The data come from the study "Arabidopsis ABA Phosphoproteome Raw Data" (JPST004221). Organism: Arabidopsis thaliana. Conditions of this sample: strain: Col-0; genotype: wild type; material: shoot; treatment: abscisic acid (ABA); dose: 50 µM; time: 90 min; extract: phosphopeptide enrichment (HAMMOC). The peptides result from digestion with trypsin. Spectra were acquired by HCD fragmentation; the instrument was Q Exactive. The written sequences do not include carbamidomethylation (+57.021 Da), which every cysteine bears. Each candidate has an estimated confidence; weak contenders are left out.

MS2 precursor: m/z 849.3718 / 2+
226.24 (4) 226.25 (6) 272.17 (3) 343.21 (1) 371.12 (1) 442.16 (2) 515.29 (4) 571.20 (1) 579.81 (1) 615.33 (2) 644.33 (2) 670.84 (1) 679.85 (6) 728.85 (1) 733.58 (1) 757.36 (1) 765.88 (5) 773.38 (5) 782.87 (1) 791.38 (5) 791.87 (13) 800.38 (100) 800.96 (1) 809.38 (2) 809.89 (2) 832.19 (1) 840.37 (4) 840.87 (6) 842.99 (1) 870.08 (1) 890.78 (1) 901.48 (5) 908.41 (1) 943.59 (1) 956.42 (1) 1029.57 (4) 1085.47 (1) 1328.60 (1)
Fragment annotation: 272.17 y2+ | 343.21 y3+ | 371.12 b4-H3PO4+ | 442.16 b5-H3PO4+ | 515.29 y5+ | 571.20 b6-H3PO4+ | 579.81 y10++ | 615.33 y11++ | 644.33 y6+ | 670.84 y12-H2O++ | 679.85 y12++ | 728.85 y13-NH3++ | 757.36 y14-NH3++ | 765.88 y14++ | 773.38 y7+ | 800.38 prec-H3PO4++ | 840.37 prec-H2O++ | 840.87 prec-H2O++ isotope | 901.48 y8+ | 956.42 b9-H3PO4+ | 1029.57 y9+ | 1085.47 b10-H3PO4+ | 1328.60 b13-H3PO4+
Leading candidate: S(ph)GDEAEKKEETAAPR
Probability correct: 99%
Elemental formula: C65H109N20O31P
Calculated mass: 1696.7305 Da
Share of listed intensity explained: 79%
Cleavages seen: 11 of 14
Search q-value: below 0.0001
Measured neutral mass: 1696.729 Da